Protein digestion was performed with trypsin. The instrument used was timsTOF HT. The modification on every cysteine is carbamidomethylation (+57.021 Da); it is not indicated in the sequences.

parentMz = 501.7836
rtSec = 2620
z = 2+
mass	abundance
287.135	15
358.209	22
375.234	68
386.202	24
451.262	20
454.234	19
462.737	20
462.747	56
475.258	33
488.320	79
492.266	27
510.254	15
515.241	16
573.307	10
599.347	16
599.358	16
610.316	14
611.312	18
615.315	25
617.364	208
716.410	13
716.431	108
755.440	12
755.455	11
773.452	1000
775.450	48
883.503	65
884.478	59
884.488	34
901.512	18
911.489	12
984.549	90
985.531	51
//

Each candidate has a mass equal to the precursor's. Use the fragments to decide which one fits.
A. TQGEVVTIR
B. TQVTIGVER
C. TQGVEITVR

C

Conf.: 99%
Ions assigned: 287.135 is b(3) | 358.209 is y(3)-NH3 | 375.234 is y(3) | 386.202 is b(4) | 451.262 is y(8)^2 | 488.320 is y(4) | 515.241 is b(5) | 599.347 is y(5)-H2O | 610.316 is b(6)-H2O | 611.312 is b(6)-NH3 | 617.364 is y(5) | 716.431 is y(6) | 755.440 is y(7)-H2O | 773.452 is y(7) | 883.503 is y(8)-H2O | 884.488 is y(8)-NH3 | 901.512 is y(8)